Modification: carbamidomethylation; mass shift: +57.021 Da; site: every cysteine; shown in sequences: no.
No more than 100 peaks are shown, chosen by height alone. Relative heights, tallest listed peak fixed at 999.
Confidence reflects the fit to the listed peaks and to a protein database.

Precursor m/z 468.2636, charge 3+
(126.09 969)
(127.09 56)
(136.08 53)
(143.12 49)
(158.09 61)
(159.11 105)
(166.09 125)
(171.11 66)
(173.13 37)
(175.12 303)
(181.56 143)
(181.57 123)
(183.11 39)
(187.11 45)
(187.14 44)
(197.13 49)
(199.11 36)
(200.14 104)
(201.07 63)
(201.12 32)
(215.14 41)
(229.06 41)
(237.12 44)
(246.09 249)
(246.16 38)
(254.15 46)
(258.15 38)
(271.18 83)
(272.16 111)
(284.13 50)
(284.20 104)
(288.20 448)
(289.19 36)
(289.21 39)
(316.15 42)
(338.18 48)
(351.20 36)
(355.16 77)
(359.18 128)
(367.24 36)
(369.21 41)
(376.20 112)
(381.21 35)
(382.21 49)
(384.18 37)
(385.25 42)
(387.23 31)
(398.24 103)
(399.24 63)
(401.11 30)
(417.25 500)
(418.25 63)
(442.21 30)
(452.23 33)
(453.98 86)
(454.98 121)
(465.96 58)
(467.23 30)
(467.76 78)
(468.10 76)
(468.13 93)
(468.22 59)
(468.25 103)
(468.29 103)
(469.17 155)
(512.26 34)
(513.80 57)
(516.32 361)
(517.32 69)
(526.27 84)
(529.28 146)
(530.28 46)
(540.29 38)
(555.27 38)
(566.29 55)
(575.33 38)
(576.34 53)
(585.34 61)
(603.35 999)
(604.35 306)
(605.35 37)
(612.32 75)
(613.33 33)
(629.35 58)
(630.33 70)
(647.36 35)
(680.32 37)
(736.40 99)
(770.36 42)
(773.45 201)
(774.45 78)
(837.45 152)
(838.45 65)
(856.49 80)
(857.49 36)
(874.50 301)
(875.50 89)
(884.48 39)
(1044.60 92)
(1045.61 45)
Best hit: MNLK(+42.01)TK(+42.01)SVELR (strong)
Modifications: acetylation on K4 and acetylation on K6
Elemental formula: C60H107N17O19S
Calculated monoisotopic mass: 1401.7650 Da
Share of listed intensity explained: 67%
Protein's organism: Saccharomyces cerevisiae
Precursor neutral mass: 1401.769 Da
Fragment assignments:
| m/z | ion |
|---|---|
| 603.35 | y5 |
| 126.09 | Imm-K(ac)-NH3 |
| 417.25 | y3 |
| 288.20 | y2 |
| 516.32 | y4 |
| 604.35 | y5 M+1 |
| 175.12 | y1 |
| 874.50 | y7 |
| 246.09 | b2 |
| 773.45 | y6 |
| 529.28 | b4 |
| 359.18 | b3 |
| 272.16 | int K(+42.01)T |
| 159.11 | int SV-CO |
| 284.20 | int LK(+42.01) |
| 398.24 | int NLK(+42.01) |
| 1044.60 | y8 |
| 875.50 | y7 M+1 |
| 271.18 | y2-NH3 |
| 856.49 | y7-H2O |
| 774.45 | y6 M+1 |
| 612.32 | b5-H2O |
| 630.33 | b5 |
| 517.32 | y4 M+1 |
| 418.25 | y3 M+1 |
| 399.24 | y3-H2O |
| 585.34 | y5-H2O |
| 158.09 | y1-NH3 |
| 513.80 | y8-H2O²⁺ |
| 127.09 | Imm-K(ac)-NH3 M+1 |
| 143.12 | Imm-K(ac) |
| 530.28 | b4 M+1 |
| 254.15 | int K(+42.01)T-H2O |
| 1045.61 | y8 M+1 |
| 187.11 | int SV |
| 385.25 | int LK(+42.01)T |
| 316.15 | int SVE |
| 229.06 | b2-NH3 |
| 289.21 | y2 M+1 |
| 258.15 | int K(+42.01)S |
| 605.35 | y5 M+2 |
| 367.24 | int LK(+42.01)T-H2O |
| 857.49 | y7-H2O M+1 |
| 512.26 | b4-NH3 |
| 613.33 | b5-H2O M+1 |
| 387.23 | y6²⁺ |

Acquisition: Source organism: Saccharomyces cerevisiae. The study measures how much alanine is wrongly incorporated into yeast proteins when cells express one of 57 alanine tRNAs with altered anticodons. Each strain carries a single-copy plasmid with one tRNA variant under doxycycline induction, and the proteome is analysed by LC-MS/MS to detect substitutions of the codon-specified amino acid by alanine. Proteins were subjected to digestion with trypsin. Which instrument and fragmentation? Orbitrap Eclipse and HCD.